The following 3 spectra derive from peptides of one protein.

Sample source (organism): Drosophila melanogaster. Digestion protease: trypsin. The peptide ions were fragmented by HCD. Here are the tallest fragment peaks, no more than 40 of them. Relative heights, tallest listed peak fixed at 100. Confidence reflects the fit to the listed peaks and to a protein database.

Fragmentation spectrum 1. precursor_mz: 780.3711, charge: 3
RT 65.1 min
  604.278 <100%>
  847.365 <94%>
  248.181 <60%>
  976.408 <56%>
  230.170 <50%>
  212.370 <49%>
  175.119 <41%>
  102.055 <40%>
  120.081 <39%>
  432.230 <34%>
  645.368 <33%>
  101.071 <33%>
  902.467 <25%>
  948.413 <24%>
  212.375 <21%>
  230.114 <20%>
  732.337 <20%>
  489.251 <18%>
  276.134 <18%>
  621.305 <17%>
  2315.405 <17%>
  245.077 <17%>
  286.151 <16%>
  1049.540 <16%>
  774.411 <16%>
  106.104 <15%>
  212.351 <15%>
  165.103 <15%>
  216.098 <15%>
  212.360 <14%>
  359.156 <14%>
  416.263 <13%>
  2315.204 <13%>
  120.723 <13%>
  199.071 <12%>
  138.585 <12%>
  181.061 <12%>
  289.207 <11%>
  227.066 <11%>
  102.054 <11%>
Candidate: (tmt)-SDGDQDEVSQFQETQIQR
Match confidence: 0.99
Peak annotations:
m/z 175.119: y1
m/z 416.263: y3
m/z 645.368: y5
m/z 774.411: y6
m/z 902.467: y7
m/z 1049.540: y8
m/z 432.230: b2
m/z 489.251: b3
m/z 604.278: b4
m/z 732.337: b5
m/z 847.365: b6
m/z 976.408: b7
m/z 286.151: y2-NH3
m/z 289.207: a1
m/z 948.413: a7
m/z 216.098: int. SQ
m/z 227.066: int. DE-H2O
m/z 230.114: int. TQ
m/z 245.077: int. DE
m/z 276.134: int. QF
m/z 359.156: int. QET
m/z 101.071: Imm-Q
m/z 102.055: Imm-E
m/z 120.081: Imm-F
m/z 230.170: cleaved tag

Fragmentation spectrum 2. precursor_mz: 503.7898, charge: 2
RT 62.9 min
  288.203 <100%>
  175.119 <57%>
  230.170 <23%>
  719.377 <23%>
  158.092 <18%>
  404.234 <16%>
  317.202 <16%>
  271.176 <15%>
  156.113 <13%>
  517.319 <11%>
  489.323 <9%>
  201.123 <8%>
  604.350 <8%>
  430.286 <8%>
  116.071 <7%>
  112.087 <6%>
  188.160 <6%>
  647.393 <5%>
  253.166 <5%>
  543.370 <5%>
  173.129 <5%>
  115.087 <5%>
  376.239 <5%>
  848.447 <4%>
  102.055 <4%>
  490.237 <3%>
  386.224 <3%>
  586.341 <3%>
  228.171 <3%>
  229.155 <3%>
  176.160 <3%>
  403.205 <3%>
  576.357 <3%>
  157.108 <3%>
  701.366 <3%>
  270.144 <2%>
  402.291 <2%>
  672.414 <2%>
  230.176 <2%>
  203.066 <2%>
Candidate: (tmt)-SSLSDLR
Match confidence: 0.99
Peak annotations:
m/z 175.119: y1
m/z 288.203: y2
m/z 317.202: b1
m/z 404.234: b2
m/z 517.319: b3
m/z 604.350: b4
m/z 719.377: b5
m/z 157.108: y1-H2O
m/z 158.092: y1-NH3
m/z 271.176: y2-NH3
m/z 386.224: b2-H2O
m/z 586.341: b4-H2O
m/z 701.366: b5-H2O
m/z 376.239: a2
m/z 489.323: a3
m/z 576.357: a4
m/z 173.129: int. SL-CO
m/z 201.123: int. SL
m/z 203.066: int. SD
m/z 112.087: Imm-R-NH3
m/z 230.170: cleaved tag

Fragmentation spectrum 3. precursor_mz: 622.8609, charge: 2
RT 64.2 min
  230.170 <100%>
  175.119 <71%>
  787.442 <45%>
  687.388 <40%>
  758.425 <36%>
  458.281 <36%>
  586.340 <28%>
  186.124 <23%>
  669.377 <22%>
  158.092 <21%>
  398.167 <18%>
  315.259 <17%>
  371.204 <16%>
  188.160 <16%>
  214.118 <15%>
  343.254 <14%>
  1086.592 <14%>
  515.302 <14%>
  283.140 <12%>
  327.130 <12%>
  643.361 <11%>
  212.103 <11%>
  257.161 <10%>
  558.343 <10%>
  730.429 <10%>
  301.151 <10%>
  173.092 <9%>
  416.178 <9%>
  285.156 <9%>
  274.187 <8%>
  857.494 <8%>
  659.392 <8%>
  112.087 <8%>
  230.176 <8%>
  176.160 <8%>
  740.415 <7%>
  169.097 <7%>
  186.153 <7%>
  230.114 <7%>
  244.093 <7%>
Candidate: (tmt)-LDGATAVNVR
Match confidence: 0.99
Peak annotations:
m/z 175.119: y1
m/z 274.187: y2
m/z 787.442: y8
m/z 343.254: b1
m/z 458.281: b2
m/z 515.302: b3
m/z 586.340: b4
m/z 687.388: b5
m/z 758.425: b6
m/z 857.494: b7
m/z 158.092: y1-NH3
m/z 257.161: y2-NH3
m/z 371.204: y3-NH3
m/z 669.377: b5-H2O
m/z 740.415: b6-H2O
m/z 315.259: a1
m/z 558.343: a4
m/z 659.392: a5
m/z 730.429: a6
m/z 173.092: int. AT
m/z 186.124: int. VN-CO
m/z 212.103: int. GAT-H2O
m/z 214.118: int. VN
m/z 230.114: int. GAT
m/z 244.093: int. DGA
m/z 285.156: int. AVN
m/z 301.151: int. GATA
m/z 112.087: Imm-R-NH3
m/z 230.170: cleaved tag

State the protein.
SWI/SNF-related matrix-associated actin-dependent regulator of chromatin subfamily A containing DEAD/H box 1 homolog (Etl1, Q9VL72).

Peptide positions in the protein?
SSLSDLR (20-26), SDGDQDEVSQFQETQIQR (490-507), LDGATAVNVR (698-707).

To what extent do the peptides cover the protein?
Together they cover 35 out of 844 residues (4%).